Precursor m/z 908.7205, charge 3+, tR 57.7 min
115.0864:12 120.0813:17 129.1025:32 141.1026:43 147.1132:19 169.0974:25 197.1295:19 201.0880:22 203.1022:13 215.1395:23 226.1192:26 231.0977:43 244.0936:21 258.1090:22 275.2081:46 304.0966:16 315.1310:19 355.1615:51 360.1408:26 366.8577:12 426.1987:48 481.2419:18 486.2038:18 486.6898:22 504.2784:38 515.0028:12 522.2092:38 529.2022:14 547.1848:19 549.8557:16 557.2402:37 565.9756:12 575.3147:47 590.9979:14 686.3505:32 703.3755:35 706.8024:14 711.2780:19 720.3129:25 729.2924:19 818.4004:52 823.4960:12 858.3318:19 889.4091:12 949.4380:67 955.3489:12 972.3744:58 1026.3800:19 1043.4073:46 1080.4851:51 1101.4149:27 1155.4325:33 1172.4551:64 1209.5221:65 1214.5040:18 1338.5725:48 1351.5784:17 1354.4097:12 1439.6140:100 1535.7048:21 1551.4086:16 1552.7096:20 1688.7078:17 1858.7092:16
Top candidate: PAQEMGDENAEITEEMMDQANDKK
Confidence: weak
Next best: APQEMGDENAEITEEMMDQANDKK (very weak)
Two adjacent residues could be the other way round.
Neutral mass: 2723.140 Da
Labelled peaks, taking the likeliest candidate: y1-18 = 129.1025 | a2 = 141.1026 | y1 = 147.1132 | b2 = 169.0974 | int IT-18 = 197.1295 | int AE = 201.0880 | int TE-28 = 203.1022 | int IT = 215.1395 | int TE = 231.0977 | int EN = 244.0936 | int QE = 258.1090 | y2 = 275.2081 | int MGD = 304.0966 | int ENA = 315.1310 | int TEE = 360.1408 | b4 = 426.1987 | y4 = 504.2784 | b5 = 557.2402 | y5 = 575.3147 | y6-17 = 686.3505 | y6 = 703.3755 | b7-18 = 711.2780 | y12^2+ = 720.3129 | b7 = 729.2924 | y7 = 818.4004 | b8 = 858.3318 | y8 = 949.4380 | b9-17 = 955.3489 | b9 = 972.3744 | b10-17 = 1026.3800 | b10 = 1043.4073 | y9 = 1080.4851 | b11-17 = 1155.4325 | b11 = 1172.4551 | y10 = 1209.5221 | y21^2+ = 1214.5040 | y11 = 1338.5725 | y12 = 1439.6140 | y13 = 1552.7096

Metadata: In terms of species, the sample is from Homo sapiens. Recorded for this sample: clinical group: histologically normal; time: adult; material: pancreas; extract: basic reversed-phase peptide fractionation; method: basic reversed-phase fractionation, LTQ Orbitrap Elite; fraction: 13. Fragmentation | HCD.